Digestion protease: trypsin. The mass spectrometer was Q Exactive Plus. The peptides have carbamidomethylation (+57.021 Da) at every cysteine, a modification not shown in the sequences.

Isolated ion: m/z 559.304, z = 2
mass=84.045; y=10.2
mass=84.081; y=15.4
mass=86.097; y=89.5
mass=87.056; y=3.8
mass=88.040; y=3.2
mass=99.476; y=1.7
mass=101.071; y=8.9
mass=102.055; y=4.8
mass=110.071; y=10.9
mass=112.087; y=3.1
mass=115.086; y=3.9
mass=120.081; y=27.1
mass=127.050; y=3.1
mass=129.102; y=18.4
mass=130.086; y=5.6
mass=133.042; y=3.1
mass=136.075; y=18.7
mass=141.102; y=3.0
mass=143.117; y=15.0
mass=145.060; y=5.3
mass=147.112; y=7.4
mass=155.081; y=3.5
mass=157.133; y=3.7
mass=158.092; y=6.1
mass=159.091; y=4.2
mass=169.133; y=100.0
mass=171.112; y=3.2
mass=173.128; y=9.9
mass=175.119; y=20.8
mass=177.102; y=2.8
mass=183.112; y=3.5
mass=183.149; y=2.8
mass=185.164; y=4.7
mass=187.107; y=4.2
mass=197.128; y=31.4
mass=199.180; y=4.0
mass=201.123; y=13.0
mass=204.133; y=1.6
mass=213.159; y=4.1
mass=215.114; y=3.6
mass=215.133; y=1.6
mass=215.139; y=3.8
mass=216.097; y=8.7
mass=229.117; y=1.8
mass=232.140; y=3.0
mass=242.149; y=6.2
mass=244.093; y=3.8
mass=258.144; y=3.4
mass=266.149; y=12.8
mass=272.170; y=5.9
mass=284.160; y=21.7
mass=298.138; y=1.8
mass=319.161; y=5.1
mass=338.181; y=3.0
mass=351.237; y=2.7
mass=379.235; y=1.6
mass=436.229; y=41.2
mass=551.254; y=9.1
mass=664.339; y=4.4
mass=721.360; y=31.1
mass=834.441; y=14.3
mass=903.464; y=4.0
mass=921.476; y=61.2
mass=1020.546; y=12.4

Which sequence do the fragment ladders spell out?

The neutral mass is 1116.593 Da for the 2+ precursor at m/z 559.304.

y ladder (C-terminus first), start = water + proton (19.018):
y1 175.119: +156.101 = R
y2 232.140: +57.021 = G
y4 436.229: +204.089 = a gap, perhaps F + G
y5 551.254: +115.025 = perhaps D
y6 664.339: +113.085 = L/I
y7 721.360: +57.021 = G
y8 834.441: +113.081 = L/I
y9 921.476: +87.035 = S
y10 1020.546: +99.070 = V
MH+ minus the last y ion: 97.05 = P

b series from the N-terminal end, starting value H+ (1.007):
b2 197.128: +196.121 = a gap, perhaps P + V
b3 284.160: +87.032 = S

These singly charged ions give only part of the sequence: PVSLGL<115.025><204.089>GR. Each L may be isoleucine.

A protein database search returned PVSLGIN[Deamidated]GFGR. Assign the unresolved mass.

- N[Deamidated]: calculated 115.027, observed 115.025
- GF: calculated 204.090, observed 204.089
The whole peptide comes to 1116.593 Da, against 1116.593 measured.

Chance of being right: 99%
Fragment annotation: 175.119 is y1, 232.140 is y2, 436.229 is y4, 551.254 is y5, 664.339 is y6, 721.360 is y7, 834.441 is y8, 921.476 is y9, 1020.546 is y10, 197.128 is b2, 284.160 is b3, 158.092 is y1-NH3, 215.114 is y2-NH3, 903.464 is y9-H2O, 266.149 is b3-H2O, 379.235 is b4-H2O, 169.133 is a2, 143.117 is internal LG-CO, 171.112 is internal LG, 173.128 is internal SL-CO, 183.112 is internal SL-H2O, 187.107 is internal VS, 201.123 is internal SL, 229.117 is internal IN[Deamidated], 258.144 is internal SLG, 86.097 is imm(L/I), 112.087 is imm(R-NH3), 120.081 is imm(F)